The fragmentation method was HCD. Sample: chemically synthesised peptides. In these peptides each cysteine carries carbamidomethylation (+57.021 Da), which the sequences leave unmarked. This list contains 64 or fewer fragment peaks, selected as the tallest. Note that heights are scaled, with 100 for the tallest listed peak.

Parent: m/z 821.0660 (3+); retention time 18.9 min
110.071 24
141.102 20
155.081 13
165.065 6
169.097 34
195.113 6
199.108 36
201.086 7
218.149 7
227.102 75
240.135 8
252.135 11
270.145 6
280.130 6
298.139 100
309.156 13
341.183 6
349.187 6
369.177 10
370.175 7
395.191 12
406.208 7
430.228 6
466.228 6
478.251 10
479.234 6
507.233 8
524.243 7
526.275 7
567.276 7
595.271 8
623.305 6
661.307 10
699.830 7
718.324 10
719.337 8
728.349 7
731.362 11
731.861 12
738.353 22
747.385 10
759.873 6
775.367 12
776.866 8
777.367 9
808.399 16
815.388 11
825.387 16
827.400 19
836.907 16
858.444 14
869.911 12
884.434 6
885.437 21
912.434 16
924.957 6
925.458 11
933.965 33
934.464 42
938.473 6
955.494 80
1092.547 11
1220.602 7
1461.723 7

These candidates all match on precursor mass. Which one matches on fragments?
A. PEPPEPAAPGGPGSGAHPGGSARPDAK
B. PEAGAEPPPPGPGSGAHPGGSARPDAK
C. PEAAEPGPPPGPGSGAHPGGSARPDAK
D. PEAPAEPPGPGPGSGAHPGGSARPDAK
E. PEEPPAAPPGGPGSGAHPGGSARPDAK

D fits best. Matched b and y ions: 12 for A, 13 for B, 16 for C, 19 for D and 13 for E.

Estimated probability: 99%
Marked peaks:
ion	m/z
imm(H)	110.071
internal AP-CO	141.102
internal PG	155.081
internal AP	169.097
internal PP	195.113
a2	199.108
internal EA	201.086
y2	218.149
b2	227.102
internal APA	240.135
internal PPG	252.135
a3	270.145
b3-H2O	280.130
b3	298.139
internal PGPG	309.156
internal PPGP	349.187
internal EAPA	369.177
b4	395.191
internal PPGPG	406.208
y4	430.228
b5	466.228
y10^2	478.251
internal PGSGAH	507.233
internal PGGSAR	526.275
a6	567.276
b6	595.271
y16^2	731.362
y16^2 isotope	731.861
y17^2	759.873
y18^2	808.399
p-NH3^3	815.388
y19^2	836.907
y9	858.444
y20^2	885.437
y21-H2O^2	924.957
y21-H2O^2 isotope	925.458
y21^2	933.965
y21^2 isotope	934.464
y10-NH3	938.473
y10	955.494
y11	1092.547
y13	1220.602
y16	1461.723